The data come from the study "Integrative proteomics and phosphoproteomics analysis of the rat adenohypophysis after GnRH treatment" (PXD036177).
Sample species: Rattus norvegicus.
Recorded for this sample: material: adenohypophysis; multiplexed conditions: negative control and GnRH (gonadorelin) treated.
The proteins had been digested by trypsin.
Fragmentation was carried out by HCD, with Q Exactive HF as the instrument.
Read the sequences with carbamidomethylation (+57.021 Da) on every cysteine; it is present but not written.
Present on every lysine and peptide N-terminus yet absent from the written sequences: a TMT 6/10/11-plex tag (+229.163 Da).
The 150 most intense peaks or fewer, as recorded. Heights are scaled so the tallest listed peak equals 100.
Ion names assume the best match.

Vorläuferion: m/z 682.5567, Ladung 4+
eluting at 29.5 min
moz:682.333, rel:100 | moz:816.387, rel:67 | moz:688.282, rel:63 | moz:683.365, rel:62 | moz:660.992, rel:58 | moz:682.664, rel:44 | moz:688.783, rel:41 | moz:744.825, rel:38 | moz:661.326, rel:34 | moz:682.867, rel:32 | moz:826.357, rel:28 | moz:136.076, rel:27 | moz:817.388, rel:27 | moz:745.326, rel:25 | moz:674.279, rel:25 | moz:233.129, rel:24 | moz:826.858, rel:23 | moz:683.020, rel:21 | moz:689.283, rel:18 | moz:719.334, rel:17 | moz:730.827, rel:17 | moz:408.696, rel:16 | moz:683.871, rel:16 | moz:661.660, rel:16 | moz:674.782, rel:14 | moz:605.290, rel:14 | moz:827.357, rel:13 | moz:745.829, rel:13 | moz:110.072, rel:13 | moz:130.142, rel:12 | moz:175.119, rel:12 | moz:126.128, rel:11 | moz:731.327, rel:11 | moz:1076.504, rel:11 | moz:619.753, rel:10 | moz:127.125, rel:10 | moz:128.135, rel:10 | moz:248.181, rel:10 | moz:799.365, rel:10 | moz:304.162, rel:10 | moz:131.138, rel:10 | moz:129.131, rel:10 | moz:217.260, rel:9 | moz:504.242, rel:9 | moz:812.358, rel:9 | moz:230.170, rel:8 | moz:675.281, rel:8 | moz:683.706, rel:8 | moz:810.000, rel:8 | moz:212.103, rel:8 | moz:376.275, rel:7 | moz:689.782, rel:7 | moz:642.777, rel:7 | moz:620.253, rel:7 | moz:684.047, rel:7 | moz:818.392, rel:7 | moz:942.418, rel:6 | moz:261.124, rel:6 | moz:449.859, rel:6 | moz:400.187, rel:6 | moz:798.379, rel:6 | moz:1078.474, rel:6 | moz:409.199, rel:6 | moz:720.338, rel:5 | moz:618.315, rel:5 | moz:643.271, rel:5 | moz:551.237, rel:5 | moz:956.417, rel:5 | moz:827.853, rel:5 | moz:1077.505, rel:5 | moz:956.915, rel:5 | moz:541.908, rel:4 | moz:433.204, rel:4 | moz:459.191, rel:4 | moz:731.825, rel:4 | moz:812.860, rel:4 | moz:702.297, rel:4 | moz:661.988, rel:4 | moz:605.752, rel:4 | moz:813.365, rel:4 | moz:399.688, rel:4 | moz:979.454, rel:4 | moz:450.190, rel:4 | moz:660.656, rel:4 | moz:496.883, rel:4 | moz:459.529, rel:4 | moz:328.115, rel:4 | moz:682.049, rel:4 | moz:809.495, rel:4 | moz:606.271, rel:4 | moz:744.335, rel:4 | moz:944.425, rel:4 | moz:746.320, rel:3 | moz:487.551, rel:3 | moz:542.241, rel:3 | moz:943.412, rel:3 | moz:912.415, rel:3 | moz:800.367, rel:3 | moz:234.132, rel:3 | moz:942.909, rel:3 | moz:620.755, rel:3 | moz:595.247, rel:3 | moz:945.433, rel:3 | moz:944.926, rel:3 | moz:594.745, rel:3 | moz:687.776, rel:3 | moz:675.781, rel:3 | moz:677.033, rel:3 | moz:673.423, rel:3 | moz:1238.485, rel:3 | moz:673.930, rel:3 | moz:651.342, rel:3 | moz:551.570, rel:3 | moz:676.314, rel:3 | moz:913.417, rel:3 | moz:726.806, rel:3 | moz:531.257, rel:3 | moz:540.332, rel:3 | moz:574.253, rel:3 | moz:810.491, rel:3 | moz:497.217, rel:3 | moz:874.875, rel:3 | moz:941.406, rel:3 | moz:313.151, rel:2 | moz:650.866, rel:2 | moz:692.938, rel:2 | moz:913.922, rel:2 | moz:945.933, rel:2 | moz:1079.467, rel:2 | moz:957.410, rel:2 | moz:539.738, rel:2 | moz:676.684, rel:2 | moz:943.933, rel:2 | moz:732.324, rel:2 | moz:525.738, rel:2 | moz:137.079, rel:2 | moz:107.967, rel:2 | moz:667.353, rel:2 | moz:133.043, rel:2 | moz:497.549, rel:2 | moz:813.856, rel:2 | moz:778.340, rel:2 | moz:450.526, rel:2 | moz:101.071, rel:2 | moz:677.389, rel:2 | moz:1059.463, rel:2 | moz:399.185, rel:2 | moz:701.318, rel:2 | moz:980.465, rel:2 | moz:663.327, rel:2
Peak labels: 175.119 y1 +R, 304.162 y2 +E, 433.204 y3 +E, 504.242 y4 +A, 605.290 y5 +T, 719.334 y6 +N, 816.387 y7 +P, 408.696 y7++, 979.454 y8 +Y, 1076.504 y9 +P, 618.315 b3 +ICD, 778.340 b4 +C, 941.406 b5 +Y, 1078.474 b6 +H, 539.738 b6++, 619.753 b7++ +C, 688.282 b8++ +H, 459.191 b8+++, 744.825 b9++ +I, 496.883 b9+++, 826.357 b10++ +Y, 551.237 b10+++, 874.875 b11++ +P, 956.417 b12++ +Y, 701.318 y6-H2O, 798.379 y7-H2O, 799.365 y7-NH3, 399.688 y7-H2O++, 400.187 y7-NH3++, 913.417 a5, 212.103 internal-PN, 233.129 internal-YP-CO, 261.124 internal-YP, 313.151 internal-PNT, 110.072 imm(H), 133.043 imm(C(cam)), 136.076 imm(Y), 230.170 cleaved tag, 126.128 reporter, 127.125 reporter, 128.135 reporter, 129.131 reporter, 130.142 reporter, 131.138 reporter, 137.079 imm(Y) 13C, 234.132 internal-YP-CO 13C, 409.199 y7++ 13C, 459.529 b8+++ 13C, 497.217 b9+++ 13C, 497.549 b9+++ 13C2, 551.570 b10+++ 13C, 620.253 b7++ 13C, 620.755 b7++ 13C2, 688.783 b8++ 13C, 689.283 b8++ 13C2, 689.782 b8++ 13C3, 720.338 y6 13C, 745.326 b9++ 13C, 745.829 b9++ 13C2, 800.367 y7-NH3 13C, 817.388 y7 13C, 818.392 y7 13C2, 826.858 b10++ 13C, 827.357 b10++ 13C2, 827.853 b10++ 13C3, 956.915 b12++ 13C, 957.410 b12++ 13C2, 980.465 y8 13C, 1077.505 y9 13C, 1079.467 b6 13C
Proposed sequence: ICDCYHCHIYPYPNTAEER (confident)
Molecular formula: C115[13C]4H172N31[15N]O36S3
Calculated mass: 2726.1879 Da
Mass error: +3.6 ppm
Share of listed intensity explained: 52%
Cleavages seen: 16 of 18
Observed mass: 2726.198 Da